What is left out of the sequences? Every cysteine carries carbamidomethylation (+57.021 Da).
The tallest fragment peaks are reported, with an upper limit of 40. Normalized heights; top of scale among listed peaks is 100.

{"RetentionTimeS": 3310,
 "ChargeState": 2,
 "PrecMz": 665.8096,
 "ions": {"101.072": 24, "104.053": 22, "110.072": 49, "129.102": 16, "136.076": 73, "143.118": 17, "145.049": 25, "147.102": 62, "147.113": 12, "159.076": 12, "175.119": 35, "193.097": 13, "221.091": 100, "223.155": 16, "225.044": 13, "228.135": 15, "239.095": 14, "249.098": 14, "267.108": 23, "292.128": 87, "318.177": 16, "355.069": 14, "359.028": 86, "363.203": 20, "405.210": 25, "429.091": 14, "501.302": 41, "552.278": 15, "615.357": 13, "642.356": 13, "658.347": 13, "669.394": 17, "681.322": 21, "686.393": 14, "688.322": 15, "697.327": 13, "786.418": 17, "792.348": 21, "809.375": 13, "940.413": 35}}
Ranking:
* YGAVMQEFSNGK | 99%
Modified residues: none
Chemical formula: C58H87N15O19S
Calculated monoisotopic mass: 1329.6023 Da
Precursor error: +1.7 ppm
Intensity explained: 47%
What each peak is: y1 +K = 147.113; y3 +NG = 318.177; y4 +S = 405.210; y5 +F = 552.278; y6 +E = 681.322; y7 +Q = 809.375; y8 +M = 940.413; b2 +YG = 221.091; b3 +A = 292.128; y1-H2O = 129.102; y7-NH3 = 792.348; a2 = 193.097; internal GAV = 228.135; Q immonium = 101.072; M immonium = 104.053; Y immonium = 136.076

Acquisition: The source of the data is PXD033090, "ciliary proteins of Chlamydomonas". This one is from Chlamydomonas reinhardtii. Recorded for this sample: strain: 21gr (CC-1690, mt+); genotype: wild type; material: cilia. Enzyme: trypsin. Spectra were recorded on Q Exactive HF using HCD fragmentation.